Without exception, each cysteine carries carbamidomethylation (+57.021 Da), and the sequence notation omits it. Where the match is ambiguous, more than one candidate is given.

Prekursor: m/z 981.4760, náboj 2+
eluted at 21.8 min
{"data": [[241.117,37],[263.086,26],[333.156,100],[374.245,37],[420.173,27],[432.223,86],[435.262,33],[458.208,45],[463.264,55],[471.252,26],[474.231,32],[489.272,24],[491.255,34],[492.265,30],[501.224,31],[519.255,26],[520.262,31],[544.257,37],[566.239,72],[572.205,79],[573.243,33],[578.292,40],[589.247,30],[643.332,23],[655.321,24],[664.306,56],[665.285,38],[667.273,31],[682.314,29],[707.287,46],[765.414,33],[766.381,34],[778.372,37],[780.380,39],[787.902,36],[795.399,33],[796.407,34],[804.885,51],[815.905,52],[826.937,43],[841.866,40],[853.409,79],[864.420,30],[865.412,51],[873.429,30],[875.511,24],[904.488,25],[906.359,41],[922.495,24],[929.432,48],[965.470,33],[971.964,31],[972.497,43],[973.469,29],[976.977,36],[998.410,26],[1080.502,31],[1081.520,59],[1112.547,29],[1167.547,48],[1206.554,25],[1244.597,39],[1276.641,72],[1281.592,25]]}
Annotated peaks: y3 +VQK at 374.245, y4 +D at 489.272, y9 at 1080.502, y10 +S at 1167.547, b3 +AFN at 333.156, b4 +V at 432.223, b5 +S at 519.255, b6 +Y at 682.314, b7 +L at 795.399, y4-H2O at 471.252, b6-H2O at 664.306, b6-NH3 at 665.285, b7-NH3 at 778.372, b8-H2O at 864.420, b8-NH3 at 865.412
Possible identities:
- AFNVSYLSVESFEDVQK (confidence 99%)
Elemental formula: C89H132N20O30 | Precursor error: -2.2 ppm | Explained intensity: 26% | Bond coverage: 8 of 16 | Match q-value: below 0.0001 | Species: Saccharomyces cerevisiae | Precursor neutral mass: 1960.937 Da

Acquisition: Sample: Saccharomyces cerevisiae. Isolated vacuoles digested with the iST kit; label-free DDA-PASEF on a timsTOF Pro; searched against UniProt yeast with PEAKS Studio X at 1% FDR. The sample: strain: BY4741; material: isolated vacuoles; genotype: vps35 deletion; time: stationary phase. Peptides were generated by digestion with trypsin. Data were collected on timsTOF Pro.